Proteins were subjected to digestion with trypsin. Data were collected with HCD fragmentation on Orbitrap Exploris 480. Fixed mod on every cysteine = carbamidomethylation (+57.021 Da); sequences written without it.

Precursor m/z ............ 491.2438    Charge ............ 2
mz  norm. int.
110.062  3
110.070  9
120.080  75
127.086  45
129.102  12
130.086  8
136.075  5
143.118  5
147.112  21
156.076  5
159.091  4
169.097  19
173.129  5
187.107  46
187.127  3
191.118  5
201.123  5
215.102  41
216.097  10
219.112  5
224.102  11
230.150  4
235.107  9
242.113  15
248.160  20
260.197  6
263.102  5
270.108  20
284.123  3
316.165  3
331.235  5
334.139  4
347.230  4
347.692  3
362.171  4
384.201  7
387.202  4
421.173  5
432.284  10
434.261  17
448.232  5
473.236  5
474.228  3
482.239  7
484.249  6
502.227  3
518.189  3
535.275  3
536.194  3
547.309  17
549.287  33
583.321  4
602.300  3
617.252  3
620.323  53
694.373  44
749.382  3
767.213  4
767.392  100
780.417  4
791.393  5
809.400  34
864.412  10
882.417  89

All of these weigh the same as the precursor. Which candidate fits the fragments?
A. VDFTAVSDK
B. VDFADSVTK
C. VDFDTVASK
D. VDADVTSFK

Candidate B.

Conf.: strong
Assigned peaks: 147.11 -> y1; 248.16 -> y2; 347.23 -> y3; 434.26 -> y4; 549.29 -> y5; 620.32 -> y6; 767.39 -> y7; 384.20 -> y7(2+); 882.42 -> y8; 215.10 -> b2; 362.17 -> b3; 129.10 -> y1-H2O; 130.09 -> y1-NH3; 230.15 -> y2-H2O; 749.38 -> y7-H2O; 864.41 -> y8-H2O; 617.25 -> b6-H2O; 187.11 -> a2; 482.24 -> precursor-H2O(2+); 173.13 -> internal-VT-CO; 191.12 -> internal-FA-CO; 201.12 -> internal-VT; 219.11 -> internal-FA; 235.11 -> internal-DF-CO; 263.10 -> internal-DF; 334.14 -> internal-DFA; 421.17 -> internal-FADS; 120.08 -> imm. F